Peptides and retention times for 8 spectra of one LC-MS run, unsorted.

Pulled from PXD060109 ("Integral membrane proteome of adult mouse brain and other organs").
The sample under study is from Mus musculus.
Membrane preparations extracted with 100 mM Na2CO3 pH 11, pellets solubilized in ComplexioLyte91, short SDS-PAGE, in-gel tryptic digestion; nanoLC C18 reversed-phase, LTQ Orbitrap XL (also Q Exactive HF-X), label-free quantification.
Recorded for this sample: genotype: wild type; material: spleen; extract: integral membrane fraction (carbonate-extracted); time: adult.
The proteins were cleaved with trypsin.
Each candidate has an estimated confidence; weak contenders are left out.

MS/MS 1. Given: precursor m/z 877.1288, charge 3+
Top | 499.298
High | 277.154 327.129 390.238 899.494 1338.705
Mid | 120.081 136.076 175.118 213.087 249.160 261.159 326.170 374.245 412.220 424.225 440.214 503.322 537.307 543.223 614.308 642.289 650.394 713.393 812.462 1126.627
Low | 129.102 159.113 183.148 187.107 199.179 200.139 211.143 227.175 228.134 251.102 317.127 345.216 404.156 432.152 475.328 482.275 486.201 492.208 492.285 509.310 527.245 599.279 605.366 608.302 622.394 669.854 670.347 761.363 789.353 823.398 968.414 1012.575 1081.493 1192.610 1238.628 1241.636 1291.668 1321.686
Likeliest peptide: LYILFPLDC(+57.02)GVPDNLSVVDPNIR, high
Fragment ions: {"immonium F": 120.08, "immonium Y": 136.08, "internal SV-CO": 159.11, "y1": 175.12, "internal PL-CO": 183.15, "internal SV": 187.11, "internal IL-CO": 199.18, "internal NL-CO": 200.14, "internal PL": 211.14, "internal PD": 213.09, "internal IL": 227.18, "internal NL": 228.13, "a2": 249.16, "internal LF": 261.16, "b2": 277.15, "internal C(+57.02)GV": 317.13, "internal PLD": 326.17, "internal PDN": 327.13, "internal ILF": 374.25, "b3": 390.24, "internal DC(+57.02)GV": 432.15, "internal PDNL": 440.21, "a4": 475.33, "y4-NH3": 482.28, "internal PLDC(+57.02)": 486.20, "y4": 499.30, "b4": 503.32, "internal PDNLS": 527.25, "internal YILF": 537.31, "internal PLDC(+57.02)G": 543.22, "a5": 622.39, "internal PLDC(+57.02)GV": 642.29, "b5": 650.39, "y12 2+": 669.85, "y6": 713.39, "y7": 812.46, "y8": 899.49, "y9": 1012.58, "y10": 1126.63, "b10": 1192.61, "y11": 1241.64, "b11": 1291.67, "y12": 1338.71}
RT: 139.8 min

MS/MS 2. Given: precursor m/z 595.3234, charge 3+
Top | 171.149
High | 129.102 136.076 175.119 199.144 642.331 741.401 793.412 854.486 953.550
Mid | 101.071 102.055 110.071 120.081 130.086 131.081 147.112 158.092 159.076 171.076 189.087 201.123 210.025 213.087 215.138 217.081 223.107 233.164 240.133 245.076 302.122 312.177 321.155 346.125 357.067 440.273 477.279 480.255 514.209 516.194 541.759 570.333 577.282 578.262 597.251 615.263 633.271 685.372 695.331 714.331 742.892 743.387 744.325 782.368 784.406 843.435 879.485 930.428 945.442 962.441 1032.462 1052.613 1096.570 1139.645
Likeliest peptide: VVTDETSVVLVSDKHR, high
Fragment ions: {"immonium E": 102.06, "immonium H": 110.07, "y1-NH3": 158.09, "internal TS-H2O": 171.08, "a2": 171.15, "y1": 175.12, "internal TS": 189.09, "b2": 199.14, "internal VT": 201.12, "internal TD": 217.08, "internal DE": 245.08, "y2": 312.18, "internal TDE": 346.13, "y3": 440.27, "y8 2+": 477.28, "y10 2+": 570.33, "y5": 642.33, "y12 2+": 685.37, "b7-H2O": 714.33, "y6": 741.40, "y13 2+": 742.89, "y13 2+ iso1": 743.39, "y14-H2O 2+": 784.41, "y14 2+": 793.41, "y7": 854.49, "y8": 953.55, "y9": 1052.61, "y10": 1139.65}
RT: 63.2 min

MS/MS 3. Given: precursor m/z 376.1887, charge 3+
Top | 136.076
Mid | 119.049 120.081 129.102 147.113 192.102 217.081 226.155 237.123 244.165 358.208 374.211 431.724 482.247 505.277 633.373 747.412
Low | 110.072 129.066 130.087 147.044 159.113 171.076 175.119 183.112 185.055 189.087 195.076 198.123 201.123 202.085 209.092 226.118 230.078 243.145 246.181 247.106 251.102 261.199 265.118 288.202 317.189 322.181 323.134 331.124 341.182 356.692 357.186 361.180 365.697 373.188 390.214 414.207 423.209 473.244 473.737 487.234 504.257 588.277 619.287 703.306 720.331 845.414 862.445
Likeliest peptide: YTDNKFNPK, high
Fragment ions: {"immonium F": 120.08, "y1-H2O": 129.10, "y1-NH3": 130.09, "immonium Y": 136.08, "y1": 147.11, "internal TD-CO": 189.09, "internal TD": 217.08, "y2-H2O": 226.16, "internal DN": 230.08, "a2": 237.12, "internal NK": 243.15, "y2": 244.17, "b2-H2O": 247.11, "b2": 265.12, "y5 2+": 317.19, "internal TDN": 331.12, "y3-NH3": 341.18, "y3": 358.21, "y6-NH3 2+": 365.70, "y6 2+": 374.21, "internal NKF": 390.21, "y7-NH3 2+": 423.21, "y7 2+": 431.72, "y8-H2O 2+": 473.24, "y8-NH3 2+": 473.74, "y8 2+": 482.25, "internal NKFN": 504.26, "y4": 505.28, "y5": 633.37, "y6": 747.41, "y7-NH3": 845.41, "y7": 862.45}
RT: 31.9 min

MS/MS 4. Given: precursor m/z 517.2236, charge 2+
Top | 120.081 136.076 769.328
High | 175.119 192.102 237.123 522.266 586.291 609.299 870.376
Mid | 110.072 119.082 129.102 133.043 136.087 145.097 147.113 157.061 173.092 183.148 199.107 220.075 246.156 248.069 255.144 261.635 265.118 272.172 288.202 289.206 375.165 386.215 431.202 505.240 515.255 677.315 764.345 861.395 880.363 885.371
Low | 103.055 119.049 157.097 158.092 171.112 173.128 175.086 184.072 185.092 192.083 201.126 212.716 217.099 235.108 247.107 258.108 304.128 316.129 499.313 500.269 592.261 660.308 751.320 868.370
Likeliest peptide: YTC(+57.02)SPSYR, high
Fragment ions: {"immonium C(cam)": 133.04, "immonium Y": 136.08, "internal SP-CO": 157.10, "y1-NH3": 158.09, "y1": 175.12, "internal SP": 185.09, "internal C(+57.02)S-CO": 220.08, "a2": 237.12, "b2-H2O": 247.11, "internal C(+57.02)S": 248.07, "y4 2+": 261.64, "b2": 265.12, "y4-NH3": 505.24, "y4": 522.27, "y5": 609.30, "y6-H2O": 751.32, "y6": 769.33, "y7": 870.38}
RT: 36.2 min

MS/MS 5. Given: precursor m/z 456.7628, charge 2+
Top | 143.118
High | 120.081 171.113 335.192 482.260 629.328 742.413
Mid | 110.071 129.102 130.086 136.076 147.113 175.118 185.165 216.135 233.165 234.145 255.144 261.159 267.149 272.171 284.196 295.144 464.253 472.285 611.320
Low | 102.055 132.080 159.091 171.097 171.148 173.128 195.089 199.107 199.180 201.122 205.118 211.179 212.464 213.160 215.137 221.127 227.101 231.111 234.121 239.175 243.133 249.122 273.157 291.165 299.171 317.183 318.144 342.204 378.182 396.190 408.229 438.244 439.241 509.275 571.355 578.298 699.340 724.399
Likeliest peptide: GLLFFTSK, high
Fragment ions: {"immonium F": 120.08, "y1-H2O": 129.10, "y1-NH3": 130.09, "a2": 143.12, "y1": 147.11, "b2": 171.11, "y2-H2O": 216.14, "internal FT-CO": 221.13, "internal FT-H2O": 231.11, "internal LF-CO": 233.17, "y2": 234.15, "internal FT": 249.12, "internal LF": 261.16, "internal FF-CO": 267.15, "b3": 284.20, "internal FF": 295.14, "y3-H2O": 317.18, "y3": 335.19, "internal FFT-H2O": 378.18, "internal FFT": 396.19, "internal LFF": 408.23, "y4-H2O": 464.25, "y4": 482.26, "internal LFFT": 509.28, "y5-H2O": 611.32, "y5": 629.33, "y6-H2O": 724.40, "y6": 742.41}
RT: 111.9 min

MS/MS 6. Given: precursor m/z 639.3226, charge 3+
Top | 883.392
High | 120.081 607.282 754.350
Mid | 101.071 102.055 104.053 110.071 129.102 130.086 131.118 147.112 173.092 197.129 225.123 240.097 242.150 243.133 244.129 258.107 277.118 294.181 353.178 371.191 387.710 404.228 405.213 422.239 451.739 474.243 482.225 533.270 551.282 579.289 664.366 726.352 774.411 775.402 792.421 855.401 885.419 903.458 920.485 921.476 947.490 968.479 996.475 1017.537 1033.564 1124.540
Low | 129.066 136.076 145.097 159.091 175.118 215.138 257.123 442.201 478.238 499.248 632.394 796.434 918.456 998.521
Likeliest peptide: RFSSEFELQQLEQFK, high
Fragment ions: {"immonium Q": 101.07, "immonium E": 102.06, "immonium F": 120.08, "y1-H2O": 129.10, "y1-NH3": 130.09, "y1": 147.11, "internal EL-CO": 215.14, "internal EL-H2O": 225.12, "internal EQ-H2O": 240.10, "internal LQ": 242.15, "internal EL": 243.13, "internal QQ": 257.12, "internal EQ": 258.11, "internal EF": 277.12, "y2": 294.18, "internal ELQ-H2O": 353.18, "internal ELQ": 371.19, "y6-H2O 2+": 387.71, "y3-H2O": 404.23, "y3-NH3": 405.21, "y3": 422.24, "b7 2+": 442.20, "y7-H2O 2+": 451.74, "b4": 478.24, "internal ELQQ": 499.25, "y4-H2O": 533.27, "y4": 551.28, "a5": 579.29, "b5": 607.28, "y5": 664.37, "a6": 726.35, "b6": 754.35, "y6-H2O": 774.41, "y6-NH3": 775.40, "y6": 792.42, "a7": 855.40, "b7": 883.39, "b14 2+": 885.42, "y7-NH3": 903.46, "y7": 920.49, "a8": 968.48, "b8": 996.48, "y8": 1033.56, "b9": 1124.54}
RT: 112.9 min

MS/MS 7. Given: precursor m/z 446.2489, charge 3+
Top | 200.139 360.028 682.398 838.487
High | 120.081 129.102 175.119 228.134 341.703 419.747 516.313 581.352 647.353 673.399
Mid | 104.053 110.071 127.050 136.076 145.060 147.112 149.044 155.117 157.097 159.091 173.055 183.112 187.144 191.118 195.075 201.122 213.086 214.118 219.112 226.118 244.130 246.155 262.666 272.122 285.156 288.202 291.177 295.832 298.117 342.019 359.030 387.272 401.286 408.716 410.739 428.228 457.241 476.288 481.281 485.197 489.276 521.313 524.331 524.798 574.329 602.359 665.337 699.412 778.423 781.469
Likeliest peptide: DGVNLGVTGHVLR, high
Fragment ions: {"immonium H": 110.07, "internal GV-CO": 129.10, "a2": 145.06, "internal GV": 157.10, "b2": 173.06, "y1": 175.12, "internal VT-H2O": 183.11, "internal NL-CO": 200.14, "internal VT": 201.12, "internal VN": 214.12, "internal NL": 228.13, "a3": 244.13, "y4 2+": 262.67, "b3": 272.12, "internal NLG": 285.16, "y2": 288.20, "y5 2+": 291.18, "y6 2+": 341.70, "y3": 387.27, "y8-H2O 2+": 410.74, "y8 2+": 419.75, "y9 2+": 476.29, "y4": 524.33, "y10-NH3 2+": 524.80, "y11-NH3 2+": 574.33, "y5": 581.35, "y6": 682.40, "y7": 781.47, "y8": 838.49}
RT: 79.4 min

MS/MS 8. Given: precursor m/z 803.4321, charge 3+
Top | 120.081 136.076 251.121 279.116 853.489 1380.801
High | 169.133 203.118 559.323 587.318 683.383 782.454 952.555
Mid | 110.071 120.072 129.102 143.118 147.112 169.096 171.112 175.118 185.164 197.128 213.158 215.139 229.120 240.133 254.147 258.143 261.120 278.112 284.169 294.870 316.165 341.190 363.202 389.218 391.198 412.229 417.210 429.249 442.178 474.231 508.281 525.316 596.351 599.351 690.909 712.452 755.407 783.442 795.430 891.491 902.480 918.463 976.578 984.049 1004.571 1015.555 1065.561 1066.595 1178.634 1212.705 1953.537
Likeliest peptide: FMYPVGYGLPAFIVAVSAIAGHK, high
Fragment ions: {"immonium H": 110.07, "immonium F": 120.08, "y1-H2O": 129.10, "immonium Y": 136.08, "internal GL-CO": 143.12, "y1": 147.11, "internal PA": 169.10, "internal PV-CO": 169.13, "internal GL": 171.11, "internal IV-CO": 185.16, "internal PV": 197.13, "internal IV": 213.16, "internal AVS-H2O": 240.13, "a2": 251.12, "internal PVG": 254.15, "internal AVS": 258.14, "internal GYG": 278.11, "b2": 279.12, "y2": 284.17, "internal PAF": 316.17, "y3": 341.19, "internal GYGL": 391.20, "y4": 412.23, "internal YPVG": 417.21, "internal LPAF": 429.25, "b3": 442.18, "internal PVGYG": 474.23, "y5-NH3": 508.28, "y5": 525.32, "internal PVGYGL": 587.32, "y6": 596.35, "internal PAFIVA": 599.35, "y7": 683.38, "y14 2+": 690.91, "y8": 782.45, "y9": 853.49, "y10": 952.56, "y20 2+": 984.05, "y12": 1212.71, "y14": 1380.80}
RT: 145.6 min